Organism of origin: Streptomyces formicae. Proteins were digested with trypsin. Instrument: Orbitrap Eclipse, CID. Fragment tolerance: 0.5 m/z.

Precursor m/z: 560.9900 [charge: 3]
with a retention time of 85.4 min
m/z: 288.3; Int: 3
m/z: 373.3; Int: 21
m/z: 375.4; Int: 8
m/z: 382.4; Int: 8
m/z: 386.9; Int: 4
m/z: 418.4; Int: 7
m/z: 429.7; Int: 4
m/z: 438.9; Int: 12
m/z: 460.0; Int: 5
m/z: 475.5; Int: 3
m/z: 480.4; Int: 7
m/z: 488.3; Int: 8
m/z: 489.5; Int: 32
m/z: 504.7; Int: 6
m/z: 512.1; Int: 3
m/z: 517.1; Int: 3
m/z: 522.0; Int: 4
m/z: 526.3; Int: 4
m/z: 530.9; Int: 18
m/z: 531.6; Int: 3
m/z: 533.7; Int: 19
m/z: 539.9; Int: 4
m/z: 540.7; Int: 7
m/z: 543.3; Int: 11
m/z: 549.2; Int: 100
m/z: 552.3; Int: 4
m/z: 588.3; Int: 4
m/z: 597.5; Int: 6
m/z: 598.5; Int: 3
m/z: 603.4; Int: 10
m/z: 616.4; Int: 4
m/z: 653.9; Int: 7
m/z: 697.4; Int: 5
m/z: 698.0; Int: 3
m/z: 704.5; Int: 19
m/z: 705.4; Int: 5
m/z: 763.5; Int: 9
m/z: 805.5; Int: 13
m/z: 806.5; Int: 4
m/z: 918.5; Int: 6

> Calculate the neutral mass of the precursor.
From (m/z − 1.00728) × 3 we get 1679.948 Da.

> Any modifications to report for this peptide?
Yes, report a TMTpro tag on the N-terminus and oxidation on M4.

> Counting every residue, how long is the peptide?
12 residues.

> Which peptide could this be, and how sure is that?
[TMTpro]-LPTM[Oxidation]LTTDLSLR 99%

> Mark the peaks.
y2 (288.3), y3 (375.4), y4 (488.3), y5 (603.4), y6 (704.5), y7 (805.5), y8 (918.5), y8^2 (460.0), y9^2 (533.7), b1 (418.4), b3 (616.4), b4 (763.5), b4^2 (382.4), b5^2 (438.9), b6^2 (489.5), b7^2 (539.9), b8^2 (597.5), b9^2 (653.9), b10^2 (697.4), b7-H2O^2 (530.9), y6 M+1 (705.4), y7 M+1 (806.5)

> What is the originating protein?
Catalase-peroxidase (katG, A0A291Q0V3), residues 375 to 386.

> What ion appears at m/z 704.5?
m/z 704.5 is y6: the last 6 residues (TDLSLR), charge 1+.